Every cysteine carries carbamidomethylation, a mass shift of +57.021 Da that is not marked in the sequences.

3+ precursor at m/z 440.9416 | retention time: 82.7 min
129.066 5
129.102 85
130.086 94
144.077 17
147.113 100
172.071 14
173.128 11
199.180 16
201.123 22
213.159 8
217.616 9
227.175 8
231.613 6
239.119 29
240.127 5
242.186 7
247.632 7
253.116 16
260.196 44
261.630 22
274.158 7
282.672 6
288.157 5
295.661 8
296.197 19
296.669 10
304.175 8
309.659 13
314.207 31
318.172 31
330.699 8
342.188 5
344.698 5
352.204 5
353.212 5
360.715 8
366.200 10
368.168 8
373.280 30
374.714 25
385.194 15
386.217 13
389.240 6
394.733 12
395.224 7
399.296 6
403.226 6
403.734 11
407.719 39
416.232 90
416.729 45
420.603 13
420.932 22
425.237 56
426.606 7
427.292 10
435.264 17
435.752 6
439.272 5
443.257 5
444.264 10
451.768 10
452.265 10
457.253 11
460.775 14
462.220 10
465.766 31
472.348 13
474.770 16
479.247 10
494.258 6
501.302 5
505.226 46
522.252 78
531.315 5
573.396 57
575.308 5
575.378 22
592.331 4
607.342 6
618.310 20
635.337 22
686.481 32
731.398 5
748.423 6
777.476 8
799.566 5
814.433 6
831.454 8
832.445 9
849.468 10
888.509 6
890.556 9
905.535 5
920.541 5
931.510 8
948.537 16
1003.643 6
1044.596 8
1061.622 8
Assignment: [+43.0058]-QGRHLLTVLLK (prob. 0.75)
Precursor neutral mass: 1319.803 Da
Annotation: 129.10 (y1-H2O); 130.09 (y1-NH3); 144.08 (a1); 147.11 (y1); 172.07 (b1); 173.13 (TV-CO internal); 199.18 (LL-CO internal); 201.12 (TV internal); 213.16 (VL internal); 227.18 (LL internal); 242.19 (y2-H2O); 253.12 (b4-NH3++); 260.20 (y2); 261.63 (b4++); 296.20 (LTV-H2O internal); 309.66 (b5-NH3++); 314.21 (LTV internal); 318.17 (b5++); 366.20 (b6-NH3++); 368.17 (b3-NH3); 373.28 (y3); 374.71 (b6++); 385.19 (b3); 416.23 (b7-H2O++); 416.73 (b7-NH3++); 425.24 (b7++); 427.29 (LLTV internal); 435.26 (parent-NH3+++); 465.77 (b8-H2O++); 472.35 (y4); 474.77 (b8++); 494.26 (a4); 505.23 (b4-NH3); 522.25 (b4); 531.32 (b9++); 573.40 (y5); 575.38 (y10++); 607.34 (a5); 618.31 (b5-NH3); 635.34 (b5); 686.48 (y6); 731.40 (b6-NH3); 748.42 (b6); 799.57 (y7); 831.45 (b7-H2O); 832.45 (b7-NH3); 849.47 (b7); 920.54 (a8); 931.51 (b8-NH3); 948.54 (b8); 1044.60 (b9-NH3); 1061.62 (b9)

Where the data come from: The digest was prepared with trypsin. Run on Orbitrap Exploris 480, fragmented with HCD.